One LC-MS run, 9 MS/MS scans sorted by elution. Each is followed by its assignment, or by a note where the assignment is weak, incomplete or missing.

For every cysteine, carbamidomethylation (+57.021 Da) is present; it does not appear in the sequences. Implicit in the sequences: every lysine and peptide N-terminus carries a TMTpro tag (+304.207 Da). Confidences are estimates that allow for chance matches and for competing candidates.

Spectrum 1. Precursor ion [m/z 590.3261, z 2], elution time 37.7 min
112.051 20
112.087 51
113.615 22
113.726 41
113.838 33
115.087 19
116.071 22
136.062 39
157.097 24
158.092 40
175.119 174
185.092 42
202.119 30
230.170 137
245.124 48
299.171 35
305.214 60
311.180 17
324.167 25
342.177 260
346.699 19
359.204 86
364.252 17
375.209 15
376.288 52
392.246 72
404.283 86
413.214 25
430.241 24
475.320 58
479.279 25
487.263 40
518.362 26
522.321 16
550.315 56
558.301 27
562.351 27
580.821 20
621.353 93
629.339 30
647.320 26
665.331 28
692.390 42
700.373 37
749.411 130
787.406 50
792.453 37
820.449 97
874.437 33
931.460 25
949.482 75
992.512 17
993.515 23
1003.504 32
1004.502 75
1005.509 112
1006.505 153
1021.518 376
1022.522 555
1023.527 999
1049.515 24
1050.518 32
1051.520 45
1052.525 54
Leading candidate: SSAAAGAPSR as its M+1 isotope
Chance of being right: 99%
Source protein: Latent-transforming growth factor beta-binding protein 1 (LTBP1, Q14766)
Peak labels:
* 112.087 = imm. R-NH3
* 158.092 = y1-NH3
* 175.119 = y1
* 245.124 = y2-NH3
* 305.214 = tag ion
* 342.177 = y3-NH3
* 359.204 = y3
* 364.252 = a1
* 392.246 = b1
* 413.214 = y4-NH3
* 430.241 = y4
* 479.279 = b2
* 487.263 = y5
* 522.321 = a3
* 550.315 = b3
* 558.301 = y6
* 580.821 = p-H2O++
* 621.353 = b4
* 629.339 = y7
* 692.390 = b5
* 700.373 = y8
* 749.411 = b6
* 787.406 = y9
* 792.453 = a7
* 820.449 = b7

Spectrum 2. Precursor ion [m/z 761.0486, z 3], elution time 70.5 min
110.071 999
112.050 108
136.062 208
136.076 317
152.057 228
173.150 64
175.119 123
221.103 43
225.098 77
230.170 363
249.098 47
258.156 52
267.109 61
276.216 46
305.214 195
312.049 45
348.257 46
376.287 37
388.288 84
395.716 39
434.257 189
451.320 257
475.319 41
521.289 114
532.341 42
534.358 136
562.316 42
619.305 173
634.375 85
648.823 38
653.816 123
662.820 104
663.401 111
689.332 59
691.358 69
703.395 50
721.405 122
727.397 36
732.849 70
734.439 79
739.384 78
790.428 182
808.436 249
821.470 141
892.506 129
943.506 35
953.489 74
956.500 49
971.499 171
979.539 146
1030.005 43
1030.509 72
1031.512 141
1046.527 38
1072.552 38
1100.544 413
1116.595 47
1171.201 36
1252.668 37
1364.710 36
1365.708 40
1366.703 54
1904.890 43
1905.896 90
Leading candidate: ESLSSYEHSASAEM[Oxidation]K as its M+1 isotope
Chance of being right: 99%
Source protein: Titin (TTN, Q8WZ42)
Peak labels:
* 110.071 = imm. H
* 136.076 = imm. Y
* 225.098 = int. HS
* 249.098 = int. EH-H2O
* 267.109 = int. EH
* 305.214 = tag ion
* 434.257 = b1
* 451.320 = y1
* 521.289 = b2
* 534.358 = y2-CH4SO
* 619.305 = b8++
* 634.375 = b3
* 653.816 = b9-H2O++
* 662.820 = b9++
* 663.401 = y3-CH4SO
* 689.332 = b10-H2O++
* 703.395 = b4-H2O
* 721.405 = b4
* 727.397 = y3
* 732.849 = b11-H2O++
* 734.439 = y4-CH4SO
* 739.384 = p-CH4SO+++
* 790.428 = b5-H2O
* 808.436 = b5
* 821.470 = y5-CH4SO
* 892.506 = y6-CH4SO
* 943.506 = a6
* 953.489 = b6-H2O
* 956.500 = y6
* 971.499 = b6
* 979.539 = y7-CH4SO
* 1072.552 = a7
* 1100.544 = b7
* 1116.595 = y8-CH4SO

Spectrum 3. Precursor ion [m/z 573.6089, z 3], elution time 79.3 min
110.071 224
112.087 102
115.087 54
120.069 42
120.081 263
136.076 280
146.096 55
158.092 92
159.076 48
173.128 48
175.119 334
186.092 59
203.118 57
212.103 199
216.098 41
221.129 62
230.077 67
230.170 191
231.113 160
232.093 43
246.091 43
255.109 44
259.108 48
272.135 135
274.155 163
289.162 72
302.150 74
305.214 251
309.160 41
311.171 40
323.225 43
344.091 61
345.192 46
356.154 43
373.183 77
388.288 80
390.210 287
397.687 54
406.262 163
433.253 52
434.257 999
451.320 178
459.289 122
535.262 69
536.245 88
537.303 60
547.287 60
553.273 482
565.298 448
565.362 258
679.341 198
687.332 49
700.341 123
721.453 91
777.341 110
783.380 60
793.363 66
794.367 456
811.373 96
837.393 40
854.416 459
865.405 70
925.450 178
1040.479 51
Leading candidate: EMNDAAT[Dehydrated]FYTNR
Chance of being right: 90%
Source protein: Adenylyl cyclase-associated protein 2 (CAP2, P40123)
Peak labels:
* 112.087 = imm. R-NH3
* 120.081 = imm. F
* 136.076 = imm. Y
* 158.092 = y1-NH3
* 175.119 = y1
* 203.118 = int. T[Dehydrated]F-CO
* 216.098 = int. TN
* 230.077 = int. ND
* 231.113 = int. T[Dehydrated]F
* 246.091 = int. MN
* 272.135 = y2-NH3
* 289.162 = y2
* 302.150 = int. AT[Dehydrated]F
* 305.214 = tag ion
* 373.183 = y3-NH3
* 390.210 = y3
* 406.262 = a1
* 434.257 = b1
* 535.262 = y4-H2O
* 536.245 = y4-NH3
* 537.303 = a2
* 547.287 = b2-H2O
* 553.273 = y4
* 565.298 = b2
* 679.341 = b3
* 700.341 = y5
* 777.341 = b4-NH3
* 783.380 = y6
* 794.367 = b4
* 837.393 = y7-NH3
* 854.416 = y7
* 865.405 = b5
* 925.450 = y8
* 1040.479 = y9

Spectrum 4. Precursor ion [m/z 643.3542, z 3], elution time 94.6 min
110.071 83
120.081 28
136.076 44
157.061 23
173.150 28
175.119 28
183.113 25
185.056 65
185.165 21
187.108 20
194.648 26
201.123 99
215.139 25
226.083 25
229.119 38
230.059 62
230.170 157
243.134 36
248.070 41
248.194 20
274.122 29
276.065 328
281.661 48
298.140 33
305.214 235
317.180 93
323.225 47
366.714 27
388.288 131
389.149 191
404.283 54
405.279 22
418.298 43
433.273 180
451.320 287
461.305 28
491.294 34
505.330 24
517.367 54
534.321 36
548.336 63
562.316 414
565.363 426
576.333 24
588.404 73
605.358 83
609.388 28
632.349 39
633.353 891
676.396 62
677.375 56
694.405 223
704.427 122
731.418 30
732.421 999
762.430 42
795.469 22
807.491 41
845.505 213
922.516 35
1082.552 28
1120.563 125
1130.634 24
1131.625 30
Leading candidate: QEAVICDLENK as its M+1 isotope
Chance of being right: 99%
Source protein: Unconventional myosin-XVIIIb (MYO18B, Q8IUG5)
Peak labels:
* 201.123 = int. DL-CO
* 215.139 = int. LE-CO
* 229.119 = int. DL
* 243.134 = int. LE
* 248.070 = int. CD-CO
* 274.122 = int. IC
* 276.065 = int. CD
* 305.214 = tag ion
* 389.149 = int. ICD
* 405.279 = a1
* 433.273 = b1
* 451.320 = y1
* 534.321 = a2
* 548.336 = y2-NH3
* 562.316 = b2
* 565.363 = y2
* 605.358 = a3
* 633.353 = b3
* 676.396 = y3-H2O
* 677.375 = y3-NH3
* 694.405 = y3
* 704.427 = a4
* 732.421 = b4
* 807.491 = y4
* 845.505 = b5
* 922.516 = y5
* 1082.552 = y6
* 1120.563 = b7

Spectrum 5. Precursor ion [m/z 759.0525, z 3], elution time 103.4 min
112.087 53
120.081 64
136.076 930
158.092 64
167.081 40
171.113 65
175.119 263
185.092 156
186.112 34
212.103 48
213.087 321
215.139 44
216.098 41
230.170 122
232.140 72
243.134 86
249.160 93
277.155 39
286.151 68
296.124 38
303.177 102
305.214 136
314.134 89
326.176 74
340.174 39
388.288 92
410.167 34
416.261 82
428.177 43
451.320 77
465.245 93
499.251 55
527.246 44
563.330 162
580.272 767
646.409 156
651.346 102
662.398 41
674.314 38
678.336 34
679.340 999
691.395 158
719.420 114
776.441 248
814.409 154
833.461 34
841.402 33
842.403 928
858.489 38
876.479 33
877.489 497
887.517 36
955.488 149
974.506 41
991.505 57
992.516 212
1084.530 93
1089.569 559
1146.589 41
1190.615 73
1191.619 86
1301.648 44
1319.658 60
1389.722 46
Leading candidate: CDVYIETPDTGGVFIAGR as its M+1 isotope
Chance of being right: 99%
Source protein: Galactocerebrosidase (GALC, P54803)
Peak labels:
* 112.087 = imm. R-NH3
* 120.081 = imm. F
* 136.076 = imm. Y
* 158.092 = y1-NH3
* 175.119 = y1
* 185.092 = int. PD-CO
* 213.087 = int. PD
* 215.139 = int. IE-CO
* 216.098 = int. TGG
* 232.140 = y2
* 243.134 = int. IE
* 249.160 = int. YI-CO
* 277.155 = int. YI
* 286.151 = y3-NH3
* 296.124 = int. TPD-H2O
* 303.177 = y3
* 305.214 = tag ion
* 314.134 = int. TPD
* 416.261 = y4
* 428.177 = int. PDTGG
* 465.245 = b1
* 527.246 = int. PDTGGV
* 563.330 = y5
* 580.272 = b2
* 651.346 = a3
* 662.398 = y6
* 679.340 = b3
* 719.420 = y7
* 776.441 = y8
* 814.409 = a4
* 842.403 = b4
* 877.489 = y9
* 955.488 = b5
* 974.506 = y10-H2O
* 992.516 = y10
* 1084.530 = b6
* 1089.569 = y11
* 1190.615 = y12
* 1191.619 = y12 M+1
* 1301.648 = y13-H2O
* 1319.658 = y13

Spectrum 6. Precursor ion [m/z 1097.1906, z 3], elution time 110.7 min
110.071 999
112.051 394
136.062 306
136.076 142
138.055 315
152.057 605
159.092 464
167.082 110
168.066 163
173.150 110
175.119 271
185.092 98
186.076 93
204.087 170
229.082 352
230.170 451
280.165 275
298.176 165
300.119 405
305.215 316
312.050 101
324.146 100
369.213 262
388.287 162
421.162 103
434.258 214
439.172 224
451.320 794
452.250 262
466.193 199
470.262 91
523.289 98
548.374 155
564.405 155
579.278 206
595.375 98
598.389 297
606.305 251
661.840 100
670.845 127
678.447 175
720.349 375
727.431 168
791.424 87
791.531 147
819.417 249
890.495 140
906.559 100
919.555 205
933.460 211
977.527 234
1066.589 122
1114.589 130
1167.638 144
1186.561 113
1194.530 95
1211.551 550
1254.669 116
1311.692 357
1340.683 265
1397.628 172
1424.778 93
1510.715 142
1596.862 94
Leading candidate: EGDNVNYDWIHWDPEHSYEFK as its M+1 isotope
Chance of being right: 99%
Source protein: 1,4-alpha-glucan-branching enzyme (GBE1, Q04446)
Peak labels:
* 110.071 = imm. H
* 136.076 = imm. Y
* 159.092 = imm. W
* 305.215 = tag ion
* 324.146 = int. HW
* 434.258 = b1
* 439.172 = int. HWD
* 451.320 = y1
* 598.389 = y2
* 606.305 = b3
* 661.840 = y8-H2O++
* 670.845 = y8++
* 720.349 = b4
* 727.431 = y3
* 791.424 = a5
* 819.417 = b5
* 890.495 = y4
* 933.460 = b6
* 977.527 = y5
* 1114.589 = y6
* 1194.530 = b8-NH3
* 1211.551 = b8
* 1340.683 = y8
* 1397.628 = b9
* 1510.715 = b10

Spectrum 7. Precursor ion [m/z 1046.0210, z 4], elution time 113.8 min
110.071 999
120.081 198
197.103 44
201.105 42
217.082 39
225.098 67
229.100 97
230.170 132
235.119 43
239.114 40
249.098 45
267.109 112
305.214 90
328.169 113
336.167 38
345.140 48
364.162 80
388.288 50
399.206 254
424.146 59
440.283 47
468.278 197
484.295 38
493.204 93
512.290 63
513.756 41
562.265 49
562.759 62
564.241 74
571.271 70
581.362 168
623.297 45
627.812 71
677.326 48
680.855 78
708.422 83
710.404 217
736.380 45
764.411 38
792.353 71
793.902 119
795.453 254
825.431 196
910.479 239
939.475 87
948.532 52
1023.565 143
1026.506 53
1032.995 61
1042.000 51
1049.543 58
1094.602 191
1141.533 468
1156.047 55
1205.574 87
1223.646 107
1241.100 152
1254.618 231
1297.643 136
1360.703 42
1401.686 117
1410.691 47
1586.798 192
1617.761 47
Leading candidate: YLEDNSDLFSEQLSHPMVAIPEHEALDSKEQ as its M+1 isotope
Chance of being right: 99%
Source protein: Isoform 2 of Muscular LMNA-interacting protein (MLIP, Q5VWP3-2)
Peak labels:
* 110.071 = imm. H
* 120.081 = imm. F
* 197.103 = int. SH-CO
* 201.105 = int. PM-CO
* 217.082 = int. SE
* 225.098 = int. SH
* 229.100 = int. PM
* 235.119 = int. HP
* 239.114 = int. EH-CO
* 249.098 = int. EH-H2O
* 267.109 = int. EH
* 305.214 = tag ion
* 328.169 = int. PMV
* 345.140 = int. SEQ
* 364.162 = int. PEH
* 399.206 = int. PMVA
* 440.283 = a1
* 468.278 = b1
* 493.204 = int. PEHE
* 512.290 = y6++
* 564.241 = int. PEHEA
* 581.362 = b2
* 677.326 = int. PEHEAL
* 680.855 = y9++
* 708.422 = y3
* 710.404 = b3
* 764.411 = int. DSKE
* 793.902 = y11++
* 795.453 = y4
* 825.431 = b4
* 910.479 = y5
* 939.475 = b5
* 1023.565 = y6
* 1026.506 = b6
* 1032.995 = b15-H2O++
* 1042.000 = b15++
* 1049.543 = y16++
* 1094.602 = y7
* 1141.533 = b7
* 1156.047 = b17++
* 1205.574 = b18++
* 1223.646 = y8
* 1241.100 = b19++
* 1254.618 = b8
* 1297.643 = b20++
* 1360.703 = y9
* 1401.686 = b9
* 1410.691 = b22++
* 1586.798 = y11
* 1617.761 = b11

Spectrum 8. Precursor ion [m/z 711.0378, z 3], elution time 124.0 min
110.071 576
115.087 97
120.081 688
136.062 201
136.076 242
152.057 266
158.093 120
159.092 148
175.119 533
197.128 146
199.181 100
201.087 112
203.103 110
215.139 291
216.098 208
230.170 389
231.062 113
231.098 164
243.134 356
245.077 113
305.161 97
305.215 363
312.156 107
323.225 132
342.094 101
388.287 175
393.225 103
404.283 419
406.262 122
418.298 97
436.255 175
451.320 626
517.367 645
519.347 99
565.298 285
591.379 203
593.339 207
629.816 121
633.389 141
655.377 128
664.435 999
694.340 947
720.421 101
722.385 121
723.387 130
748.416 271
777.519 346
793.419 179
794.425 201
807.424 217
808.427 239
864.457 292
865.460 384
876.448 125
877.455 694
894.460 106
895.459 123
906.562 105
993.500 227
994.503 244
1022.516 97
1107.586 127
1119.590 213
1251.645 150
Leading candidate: MEEISQLEAAESIAFR as its M+3 isotope
Chance of being right: 99%
Source protein: Unconventional myosin-IXb (MYO9B, Q13459)
Peak labels:
* 120.081 = imm. F
* 158.093 = y1-NH3
* 175.119 = y1
* 305.161 = y2-NH3
* 305.215 = tag ion
* 393.225 = y3
* 436.255 = b1
* 565.298 = b2
* 593.339 = y5
* 694.340 = b3
* 722.385 = y6
* 723.387 = y6 M+1
* 793.419 = y7
* 794.425 = y7 M+1
* 807.424 = b4
* 808.427 = b4 M+1
* 864.457 = y8
* 865.460 = y8 M+1
* 876.448 = b5-H2O
* 877.455 = b5-H2O M+1
* 894.460 = b5
* 895.459 = b5 M+1
* 993.500 = y9
* 994.503 = y9 M+1
* 1022.516 = b6

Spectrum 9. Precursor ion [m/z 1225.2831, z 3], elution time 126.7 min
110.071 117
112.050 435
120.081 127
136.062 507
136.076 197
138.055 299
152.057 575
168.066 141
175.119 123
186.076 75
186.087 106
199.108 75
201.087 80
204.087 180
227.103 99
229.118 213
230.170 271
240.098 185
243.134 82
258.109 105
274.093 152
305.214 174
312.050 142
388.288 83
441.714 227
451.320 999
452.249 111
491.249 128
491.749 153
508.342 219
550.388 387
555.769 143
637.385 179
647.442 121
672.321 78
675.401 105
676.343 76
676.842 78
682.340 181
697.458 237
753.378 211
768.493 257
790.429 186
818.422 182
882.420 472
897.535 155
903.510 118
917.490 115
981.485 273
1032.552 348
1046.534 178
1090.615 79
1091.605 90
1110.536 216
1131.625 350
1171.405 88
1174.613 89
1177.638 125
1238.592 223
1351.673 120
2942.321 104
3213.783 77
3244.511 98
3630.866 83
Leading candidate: ELQDIEVPESYSGELECIVSPENIEGK as its M+2 isotope
Chance of being right: 80%
Competing matches: ELQDIEVPESYSGELECIVSPEN[Deamidated]IEGK as its M+1 isotope 5%
Source protein: Titin (TTN, Q8WZ42)
Peak labels, assuming the first:
* 136.076 = imm. Y
* 305.214 = tag ion
* 451.320 = y1
* 508.342 = y2
* 637.385 = y3
* 675.401 = b3
* 790.429 = b4
* 903.510 = b5
* 1032.552 = b6
* 1090.615 = y7
* 1131.625 = b7
* 1177.638 = y8

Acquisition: Material from Homo sapiens was analysed. Protease for the digest: trypsin. Mass spectrometer: Orbitrap Exploris 480. Fragmentation method: HCD.